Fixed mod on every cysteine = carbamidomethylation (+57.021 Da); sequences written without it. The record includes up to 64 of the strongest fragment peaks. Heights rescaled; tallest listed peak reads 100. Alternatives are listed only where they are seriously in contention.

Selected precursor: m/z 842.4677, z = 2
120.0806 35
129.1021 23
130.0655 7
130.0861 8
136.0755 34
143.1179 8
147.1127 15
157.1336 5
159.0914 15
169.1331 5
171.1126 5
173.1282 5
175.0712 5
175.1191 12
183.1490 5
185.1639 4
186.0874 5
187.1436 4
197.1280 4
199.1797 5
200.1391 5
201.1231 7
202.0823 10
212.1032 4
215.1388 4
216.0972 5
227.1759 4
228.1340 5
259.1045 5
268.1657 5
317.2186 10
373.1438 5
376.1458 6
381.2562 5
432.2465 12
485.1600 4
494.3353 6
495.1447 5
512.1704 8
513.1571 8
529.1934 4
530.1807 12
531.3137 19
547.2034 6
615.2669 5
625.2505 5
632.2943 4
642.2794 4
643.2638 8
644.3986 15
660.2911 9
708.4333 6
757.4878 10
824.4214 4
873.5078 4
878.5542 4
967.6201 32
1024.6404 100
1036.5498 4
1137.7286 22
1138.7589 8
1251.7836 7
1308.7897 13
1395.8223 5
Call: SSNSGNIGPLLIVDGLK [0.99]
Modifications: none
Molecular formula: C73H126N20O25
Intensity explained: 60%
Bond coverage: 12 of 16
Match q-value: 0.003
Observed mass: 1682.921 Da
Stretches of unproven order: G5-N6, P9-L10, G15-L16
Annotated peaks: {"y10": 1024.6404, "y9": 967.6201, "y1-H2O": 129.1021, "y11": 1137.7286, "y5": 531.3137, "y1": 147.1127, "y6": 644.3986, "y13": 1308.7897, "y4": 432.2465, "b6-NH3": 530.1807, "y7": 757.4878, "SN internal": 202.0823, "y3": 317.2186, "b7": 660.2911, "y1-NH3": 130.0861, "IG-CO internal": 143.1179, "b7-NH3": 643.2638, "b4": 376.1458, "NI internal": 228.1340, "b2": 175.0712, "y14": 1395.8223, "NSG internal": 259.1045, "IG internal": 171.1126, "IGP internal": 268.1657, "LL-CO internal": 199.1797, "NI-CO internal": 200.1391, "NSGN internal": 373.1438, "b7-H2O": 642.2794, "LL internal": 227.1759}

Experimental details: Peptides were generated by digestion with trypsin. The mass spectrometer used was Q Exactive HF, with HCD as the fragmentation method.